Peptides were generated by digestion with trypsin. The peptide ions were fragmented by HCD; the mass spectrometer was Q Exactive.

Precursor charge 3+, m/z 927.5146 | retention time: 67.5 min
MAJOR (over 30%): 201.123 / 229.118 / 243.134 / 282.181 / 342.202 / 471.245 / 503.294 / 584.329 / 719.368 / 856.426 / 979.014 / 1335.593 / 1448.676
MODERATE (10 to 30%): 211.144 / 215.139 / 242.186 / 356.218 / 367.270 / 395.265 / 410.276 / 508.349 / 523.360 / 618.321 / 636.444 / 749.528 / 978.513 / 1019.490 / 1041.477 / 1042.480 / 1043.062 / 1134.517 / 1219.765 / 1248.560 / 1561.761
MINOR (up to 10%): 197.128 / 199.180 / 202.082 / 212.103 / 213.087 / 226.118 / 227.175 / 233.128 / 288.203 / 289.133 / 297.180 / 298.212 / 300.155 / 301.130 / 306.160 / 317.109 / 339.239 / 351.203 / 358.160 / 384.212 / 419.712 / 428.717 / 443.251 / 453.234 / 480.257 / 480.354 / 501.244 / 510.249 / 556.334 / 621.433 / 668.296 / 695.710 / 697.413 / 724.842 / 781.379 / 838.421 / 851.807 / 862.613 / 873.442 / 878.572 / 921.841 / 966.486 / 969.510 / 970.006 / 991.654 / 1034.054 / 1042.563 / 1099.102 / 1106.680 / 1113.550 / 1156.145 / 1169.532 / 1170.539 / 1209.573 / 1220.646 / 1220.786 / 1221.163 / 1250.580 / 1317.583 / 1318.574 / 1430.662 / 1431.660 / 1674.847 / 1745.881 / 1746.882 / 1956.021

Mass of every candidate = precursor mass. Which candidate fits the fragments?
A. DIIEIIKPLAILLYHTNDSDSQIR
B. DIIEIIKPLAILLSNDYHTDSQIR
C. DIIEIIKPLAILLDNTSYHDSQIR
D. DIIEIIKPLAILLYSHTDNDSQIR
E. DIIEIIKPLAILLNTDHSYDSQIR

B

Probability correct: 99%
Peak identities: {"288.203": "y2", "503.294": "y4", "618.321": "y5", "719.368": "y6", "856.426": "y7", "428.717": "y7^2", "1019.490": "y8", "510.249": "y8^2", "1134.517": "y9", "1248.560": "y10", "1335.593": "y11", "668.296": "y11^2", "1448.676": "y12", "724.842": "y12^2", "1561.761": "y13", "781.379": "y13^2", "1674.847": "y14", "1745.881": "y15", "873.442": "y15^2", "1956.021": "y17", "978.513": "y17^2", "1042.563": "y18^2", "1099.102": "y19^2", "229.118": "b2", "342.202": "b3", "471.245": "b4", "584.329": "b5", "697.413": "b6", "1106.680": "b10", "1219.765": "b11", "838.421": "y7-18", "419.712": "y7-18^2", "501.244": "y8-18^2", "1317.583": "y11-18", "1318.574": "y11-17", "1430.662": "y12-18", "1431.660": "y12-17", "969.510": "y17-18^2", "970.006": "y17-17^2", "1034.054": "y18-17^2", "453.234": "b4-18", "201.123": "a2", "443.251": "a4", "556.334": "a5", "921.841": "p-17^3", "199.180": "int(II-28)", "202.082": "int(SN)", "211.144": "int(PL)", "215.139": "int(IE-28)", "227.175": "int(II)", "242.186": "int(IK)", "243.134": "int(IE)", "282.181": "int(PLA)", "298.212": "int(LAI)", "301.130": "int(YH)", "317.109": "int(SND)", "339.239": "int(IKP)", "356.218": "int(IIE)", "395.265": "int(PLAI)", "410.276": "int(KPLA)", "508.349": "int(PLAIL)", "621.433": "int(PLAILL)", "979.014": "y17^2 iso1", "1043.062": "y18^2 iso1", "1746.882": "y15 iso1"}